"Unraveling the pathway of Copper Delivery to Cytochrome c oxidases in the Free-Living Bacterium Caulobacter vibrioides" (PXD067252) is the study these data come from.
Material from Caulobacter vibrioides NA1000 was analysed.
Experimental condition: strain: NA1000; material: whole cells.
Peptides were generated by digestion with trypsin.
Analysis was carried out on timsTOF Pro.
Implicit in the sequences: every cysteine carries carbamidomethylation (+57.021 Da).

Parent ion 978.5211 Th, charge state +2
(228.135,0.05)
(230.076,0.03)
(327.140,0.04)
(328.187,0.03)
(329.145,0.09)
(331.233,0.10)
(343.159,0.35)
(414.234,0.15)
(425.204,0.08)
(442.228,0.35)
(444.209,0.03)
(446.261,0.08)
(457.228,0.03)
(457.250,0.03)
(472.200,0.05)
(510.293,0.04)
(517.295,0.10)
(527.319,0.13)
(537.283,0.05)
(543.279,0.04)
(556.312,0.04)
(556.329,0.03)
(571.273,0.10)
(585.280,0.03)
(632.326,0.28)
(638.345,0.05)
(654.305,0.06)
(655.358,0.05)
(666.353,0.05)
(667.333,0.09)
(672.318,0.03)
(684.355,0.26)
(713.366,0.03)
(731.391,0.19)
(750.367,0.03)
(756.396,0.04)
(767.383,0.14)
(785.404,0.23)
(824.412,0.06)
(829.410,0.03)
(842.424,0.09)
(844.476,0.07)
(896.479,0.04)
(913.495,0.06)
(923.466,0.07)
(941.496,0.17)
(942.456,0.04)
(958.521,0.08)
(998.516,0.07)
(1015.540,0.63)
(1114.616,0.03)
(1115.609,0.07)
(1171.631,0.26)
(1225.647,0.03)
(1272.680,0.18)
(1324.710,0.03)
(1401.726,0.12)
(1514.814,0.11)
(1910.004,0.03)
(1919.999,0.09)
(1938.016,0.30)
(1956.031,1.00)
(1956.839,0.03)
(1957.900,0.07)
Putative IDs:
#1 LNDVLETGVGNLVDADLAK | 0.99
Theoretical neutral mass: 1955.0211 Da | Bond coverage: 15 of 18 | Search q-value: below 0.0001 | Protein: Flagellin FljJ (fljJ, P02969) | Order not fixed by the main ion series: L1-N2, L17-K19
Labelled peaks:
(228.135,0.05) = b2
(230.076,0.03) = internal ND
(327.140,0.04) = ?
(328.187,0.03) = internal DVL
(329.145,0.09) = internal NDV
(331.233,0.10) = y3
(343.159,0.35) = b3
(414.234,0.15) = a4
(425.204,0.08) = b4-NH3
(442.228,0.35) = b4
(444.209,0.03) = ?
(446.261,0.08) = y4
(457.228,0.03) = internal DVLE
(457.250,0.03) = ?
(472.200,0.05) = ?
(510.293,0.04) = ?
(517.295,0.10) = y5
(527.319,0.13) = ?
(537.283,0.05) = ?
(543.279,0.04) = ?
(556.312,0.04) = ?
(556.329,0.03) = ?
(571.273,0.10) = ?
(585.280,0.03) = ?
(632.326,0.28) = y6
(638.345,0.05) = ?
(654.305,0.06) = ?
(655.358,0.05) = ?
(666.353,0.05) = b6-H2O
(667.333,0.09) = b6-NH3
(672.318,0.03) = ?
(684.355,0.26) = b6
(713.366,0.03) = ?
(731.391,0.19) = y7
(750.367,0.03) = ?
(756.396,0.04) = ?
(767.383,0.14) = b7-H2O
(785.404,0.23) = b7
(824.412,0.06) = b8-H2O
(829.410,0.03) = ?
(842.424,0.09) = b8
(844.476,0.07) = y8
(896.479,0.04) = ?
(913.495,0.06) = a9
(923.466,0.07) = ?
(941.496,0.17) = b9
(942.456,0.04) = ?
(958.521,0.08) = y9
(998.516,0.07) = b10
(1015.540,0.63) = y10
(1114.616,0.03) = y11
(1115.609,0.07) = ?
(1171.631,0.26) = y12
(1225.647,0.03) = b12
(1272.680,0.18) = y13
(1324.710,0.03) = b13
(1401.726,0.12) = y14
(1514.814,0.11) = y15
(1910.004,0.03) = ?
(1919.999,0.09) = ?
(1938.016,0.30) = ?
(1956.031,1.00) = precursor
(1956.839,0.03) = ?
(1957.900,0.07) = ?